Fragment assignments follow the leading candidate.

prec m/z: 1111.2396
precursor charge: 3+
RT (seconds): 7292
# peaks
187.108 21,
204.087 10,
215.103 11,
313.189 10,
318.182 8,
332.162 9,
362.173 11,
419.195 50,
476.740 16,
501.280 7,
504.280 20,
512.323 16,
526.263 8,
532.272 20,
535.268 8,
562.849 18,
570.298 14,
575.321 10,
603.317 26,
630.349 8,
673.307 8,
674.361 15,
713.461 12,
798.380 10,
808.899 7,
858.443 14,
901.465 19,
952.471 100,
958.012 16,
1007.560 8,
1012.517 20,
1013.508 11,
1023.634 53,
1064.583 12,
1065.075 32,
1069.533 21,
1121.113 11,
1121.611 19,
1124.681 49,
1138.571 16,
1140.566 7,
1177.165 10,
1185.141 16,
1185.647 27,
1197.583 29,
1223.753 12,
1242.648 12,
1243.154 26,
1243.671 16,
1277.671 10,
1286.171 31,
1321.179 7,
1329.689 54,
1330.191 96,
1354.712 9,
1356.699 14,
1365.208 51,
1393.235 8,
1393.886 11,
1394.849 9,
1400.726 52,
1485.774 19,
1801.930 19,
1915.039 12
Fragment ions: a2 = 187.108, b2 = 215.103, internal FGL = 318.182, b3 = 362.173, b4 = 419.195, a5 = 504.280, b5 = 532.272, a6 = 575.321, b6 = 603.317, b7 = 674.361, y17++ = 901.465, y18++ = 958.012, y19++ = 1007.560, y20++ = 1064.583, y21++ = 1121.113, y21++ M+1 = 1121.611, y22++ = 1185.141, y22++ M+1 = 1185.647, y23++ = 1242.648, y23++ M+1 = 1243.154, y24-NH3++ = 1277.671, y24++ = 1286.171, y25-NH3++ = 1321.179, y25++ = 1329.689, y25++ M+1 = 1330.191, y26-NH3++ = 1356.699, y26++ = 1365.208, y27++ = 1400.726, y29++ = 1485.774, y17 = 1801.930, y18 = 1915.039
Shortlist:
1. DVFGLAASSDQLNVISC[Carboxymethyl]QGLVTP[Oxidation]GRP[Oxidation]GISLVK 30%
2. none of these 70%
Observed mass: 3330.697 Da

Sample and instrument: This sample is of Sus scrofa origin. Experimental condition: material: vocal fold; treatment: decellularized. The protein sample was treated with trypsin for digestion. Instrument = Orbitrap Fusion.